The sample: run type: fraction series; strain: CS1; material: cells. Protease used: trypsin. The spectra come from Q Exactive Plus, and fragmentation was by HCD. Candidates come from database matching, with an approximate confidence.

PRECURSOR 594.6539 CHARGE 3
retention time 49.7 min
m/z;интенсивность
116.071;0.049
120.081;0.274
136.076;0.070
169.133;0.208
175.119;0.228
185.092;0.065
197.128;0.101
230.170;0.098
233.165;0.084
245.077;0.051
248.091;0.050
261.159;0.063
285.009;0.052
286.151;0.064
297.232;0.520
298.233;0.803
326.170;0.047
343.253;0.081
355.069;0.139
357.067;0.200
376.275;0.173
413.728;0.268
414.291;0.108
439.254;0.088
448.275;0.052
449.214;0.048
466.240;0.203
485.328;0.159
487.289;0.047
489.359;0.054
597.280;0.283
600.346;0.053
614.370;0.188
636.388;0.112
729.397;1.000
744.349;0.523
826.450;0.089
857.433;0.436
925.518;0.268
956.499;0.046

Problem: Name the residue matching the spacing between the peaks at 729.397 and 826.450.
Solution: With a residue mass of 97.053, proline (P) matches the gap of 97.053.

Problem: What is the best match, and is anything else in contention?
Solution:
- [TMT6plex]-LAAEDPVIFMYQR, 99%

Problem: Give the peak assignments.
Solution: b5 (729.397), y5 (744.349), y6 (857.433), y4 (597.280), immonium F (120.081), b7 (925.518), y1 (175.119), internal PV-CO (169.133), y3 (466.240), b4 (614.370), b3 (485.328), b2 (414.291), internal PV (197.128), cleaved tag (230.170), b6 (826.450), internal IF-CO (233.165), b1 (343.253), immonium Y (136.076), y2-NH3 (286.151), internal IF (261.159), internal ED (245.077), y3-NH3 (449.214), y7 (956.499)

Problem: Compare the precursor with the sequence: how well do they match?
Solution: Using the theoretical m/z of 594.6534, one obtains an error of +0.8 ppm.

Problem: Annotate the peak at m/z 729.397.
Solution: m/z 729.397 corresponds to b5, i.e. the first 5 residues (LAAED), charge 1+.